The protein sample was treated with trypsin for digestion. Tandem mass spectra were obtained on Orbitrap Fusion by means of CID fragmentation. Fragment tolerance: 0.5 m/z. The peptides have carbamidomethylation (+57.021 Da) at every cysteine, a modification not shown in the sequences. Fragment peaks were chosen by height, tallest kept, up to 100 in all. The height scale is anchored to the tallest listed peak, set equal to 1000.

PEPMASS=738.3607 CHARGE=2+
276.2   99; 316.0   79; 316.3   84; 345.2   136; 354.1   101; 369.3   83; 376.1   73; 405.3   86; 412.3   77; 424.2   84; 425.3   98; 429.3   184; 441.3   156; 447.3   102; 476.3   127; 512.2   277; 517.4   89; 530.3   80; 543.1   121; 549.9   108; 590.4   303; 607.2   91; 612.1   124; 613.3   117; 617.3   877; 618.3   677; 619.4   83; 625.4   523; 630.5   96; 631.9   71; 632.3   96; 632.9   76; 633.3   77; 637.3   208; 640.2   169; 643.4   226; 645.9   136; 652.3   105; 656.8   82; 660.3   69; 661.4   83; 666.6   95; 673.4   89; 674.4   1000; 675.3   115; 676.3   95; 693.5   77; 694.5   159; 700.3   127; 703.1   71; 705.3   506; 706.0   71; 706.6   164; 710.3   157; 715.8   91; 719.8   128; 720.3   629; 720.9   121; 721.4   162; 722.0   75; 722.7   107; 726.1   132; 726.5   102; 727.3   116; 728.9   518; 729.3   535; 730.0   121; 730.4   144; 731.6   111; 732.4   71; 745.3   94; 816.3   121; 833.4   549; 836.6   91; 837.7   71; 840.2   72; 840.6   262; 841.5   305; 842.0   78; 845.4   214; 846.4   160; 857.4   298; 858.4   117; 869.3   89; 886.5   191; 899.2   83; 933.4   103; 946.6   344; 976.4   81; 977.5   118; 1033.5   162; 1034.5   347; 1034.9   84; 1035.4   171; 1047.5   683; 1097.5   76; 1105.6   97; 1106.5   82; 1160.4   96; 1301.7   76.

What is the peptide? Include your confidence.
SDIITIQDPSDGSK (confident)

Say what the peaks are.
316.3	b3+
412.3	b4-NH3+
429.3	b4+
530.3	b5+
590.4	y6+
625.4	b6-H2O+
643.4	b6+
705.3	y7+
729.3	precursor-H2O++
816.3	y8-NH3+
833.4	y8+
886.5	b8+
946.6	y9+
1047.5	y10+
1301.7	a13+

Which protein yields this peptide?
RING-type E3 ubiquitin transferase (AB1Y20_008435, A0AB34IUI7), residues 152 to 165.